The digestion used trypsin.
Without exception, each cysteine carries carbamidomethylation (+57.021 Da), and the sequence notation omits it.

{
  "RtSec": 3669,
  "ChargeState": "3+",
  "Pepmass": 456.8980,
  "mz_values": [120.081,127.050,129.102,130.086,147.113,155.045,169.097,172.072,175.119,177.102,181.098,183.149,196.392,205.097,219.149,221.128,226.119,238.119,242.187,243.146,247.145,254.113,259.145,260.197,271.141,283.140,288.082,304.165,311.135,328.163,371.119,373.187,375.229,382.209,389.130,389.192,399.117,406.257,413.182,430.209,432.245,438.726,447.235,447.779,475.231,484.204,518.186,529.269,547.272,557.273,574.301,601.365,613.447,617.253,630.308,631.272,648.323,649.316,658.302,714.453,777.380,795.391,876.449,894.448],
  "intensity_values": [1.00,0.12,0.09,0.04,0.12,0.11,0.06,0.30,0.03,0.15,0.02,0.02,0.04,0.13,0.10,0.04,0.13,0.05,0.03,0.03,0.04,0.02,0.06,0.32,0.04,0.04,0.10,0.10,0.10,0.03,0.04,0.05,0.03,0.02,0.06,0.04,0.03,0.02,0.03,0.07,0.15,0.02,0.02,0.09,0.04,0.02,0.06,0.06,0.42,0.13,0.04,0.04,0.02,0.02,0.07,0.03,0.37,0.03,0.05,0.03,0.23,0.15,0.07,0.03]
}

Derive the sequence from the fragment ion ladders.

The precursor ion (m/z 456.8980, charge 3+) has a neutral mass of 1367.672 Da.

y ions, from the C-terminus, starting at water plus a proton (19.018):
y1 147.113: +128.095 = K
y2 260.197: +113.084 = L/I
y3 375.229: +115.032 = D
y4 432.245: +57.016 = G
y5 547.272: +115.027 = a gap consistent with D
y6 648.323: +101.051 = T
y7 795.391: +147.068 = F
y8 894.448: +99.057 = V
End of the y ladder to MH+: 474.23 = residues left unassigned

b series, reading in from the N-terminus, initial value a proton (1.007):
b2 172.072: +171.065 = a gap that could be G + N
b3 271.141: +99.069 = V
b4 328.163: +57.022 = G
b5 475.231: +147.068 = F
b6 574.301: +99.070 = V

Partial sequence: (171.065 Da)VGFVFT(115.027 Da)GDLK. I and L are not distinguished.

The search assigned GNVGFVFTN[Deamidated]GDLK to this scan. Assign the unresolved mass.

171.065 = GN (calculated 171.064)
115.027 = N[Deamidated] (calculated 115.027)
Its calculated mass is 1367.672 Da, and the precursor gives 1367.672.

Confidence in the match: very high, 99%
Peak annotations:
120.081	imm. F
129.102	y1-18
130.086	y1-17
147.113	y1
155.045	b2-17
172.072	b2
177.102	int GF-28
205.097	int GF
219.149	int FV-28
242.187	y2-18
243.146	a3
247.145	int FV
254.113	b3-17
260.197	y2
271.141	b3
288.082	int N[Deamidated]GD
304.165	int VGF
311.135	b4-17
328.163	b4
375.229	y3
389.130	int TN[Deamidated]GD
389.192	y7-18^2
432.245	y4
438.726	y8-18^2
447.235	a5
475.231	b5
529.269	y5-18
547.272	y5
557.273	b6-17
574.301	b6
630.308	y6-18
648.323	y6
777.380	y7-18
795.391	y7
876.449	y8-18
894.448	y8